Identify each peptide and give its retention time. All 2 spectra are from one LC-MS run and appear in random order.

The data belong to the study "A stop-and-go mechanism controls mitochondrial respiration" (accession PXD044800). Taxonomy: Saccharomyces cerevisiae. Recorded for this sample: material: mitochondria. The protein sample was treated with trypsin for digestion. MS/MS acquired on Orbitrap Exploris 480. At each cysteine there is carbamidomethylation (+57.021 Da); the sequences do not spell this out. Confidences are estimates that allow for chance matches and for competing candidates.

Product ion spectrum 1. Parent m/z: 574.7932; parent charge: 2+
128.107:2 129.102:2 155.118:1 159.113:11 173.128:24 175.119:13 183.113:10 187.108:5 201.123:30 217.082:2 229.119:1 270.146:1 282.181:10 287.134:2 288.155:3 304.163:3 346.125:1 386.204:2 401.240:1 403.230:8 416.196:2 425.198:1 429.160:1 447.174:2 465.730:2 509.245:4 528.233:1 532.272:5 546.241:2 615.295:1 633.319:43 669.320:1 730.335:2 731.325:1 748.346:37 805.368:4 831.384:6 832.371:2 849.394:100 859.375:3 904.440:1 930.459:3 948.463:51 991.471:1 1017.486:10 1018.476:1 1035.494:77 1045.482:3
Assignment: ISVTDTEVER [almost certain]
Identified fragments: 159.11 is SV-CO internal, 173.13 is a2, 175.12 is y1, 183.11 is b2-H2O, 187.11 is SV internal, 201.12 is b2, 217.08 is TD internal, 229.12 is EV internal, 270.15 is SVT-H2O internal, 282.18 is b3-H2O, 287.13 is y2-NH3, 288.16 is SVT internal, 304.16 is y2, 346.13 is DTE internal, 386.20 is y3-NH3, 401.24 is b4, 403.23 is y3, 416.20 is y7-H2O(2+), 425.20 is y7(2+), 447.17 is TDTE internal, 465.73 is y8-H2O(2+), 509.25 is y9-H2O(2+), 532.27 is y4, 633.32 is y5, 730.34 is y6-H2O, 731.33 is y6-NH3, 748.35 is y6, 831.38 is y7-H2O, 832.37 is y7-NH3, 849.39 is y7, 930.46 is y8-H2O, 948.46 is y8, 1017.49 is y9-H2O, 1018.48 is y9-NH3, 1035.49 is y9
Elution time: 87.4 minutes

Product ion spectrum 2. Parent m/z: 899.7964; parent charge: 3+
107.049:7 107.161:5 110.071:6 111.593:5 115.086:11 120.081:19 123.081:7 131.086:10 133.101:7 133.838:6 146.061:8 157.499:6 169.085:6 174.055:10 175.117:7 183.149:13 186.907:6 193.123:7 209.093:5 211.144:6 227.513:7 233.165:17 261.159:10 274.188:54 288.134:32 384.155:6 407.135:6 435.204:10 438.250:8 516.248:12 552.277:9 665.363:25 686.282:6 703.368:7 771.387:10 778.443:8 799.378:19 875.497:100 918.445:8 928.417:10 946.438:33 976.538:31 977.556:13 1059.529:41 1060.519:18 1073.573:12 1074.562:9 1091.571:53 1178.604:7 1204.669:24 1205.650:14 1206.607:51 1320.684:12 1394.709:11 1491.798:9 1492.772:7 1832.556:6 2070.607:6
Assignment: IFNEGTHFIFPW[+3.9949]LDTPIIYDVR [highly likely]
Identified fragments: 110.07 is immonium H, 120.08 is immonium F, 175.12 is y1, 183.15 is PI-CO internal, 211.14 is PI internal, 233.17 is a2, 261.16 is b2, 274.19 is y2, 288.13 is PW[+3.9949] internal, 435.20 is FPW[+3.9949] internal, 438.25 is y7(2+), 516.25 is PW[+3.9949]LD internal, 552.28 is y4, 665.36 is y5, 778.44 is y6, 799.38 is b7, 875.50 is y7, 918.45 is a8, 928.42 is b8-H2O, 946.44 is b8, 976.54 is y8, 1059.53 is b9, 1073.57 is b18(2+), 1074.56 is y9-NH3, 1091.57 is y9, 1178.60 is a10, 1204.67 is y10, 1206.61 is b10, 1394.71 is y11, 1491.80 is y12
Elution time: 152.6 minutes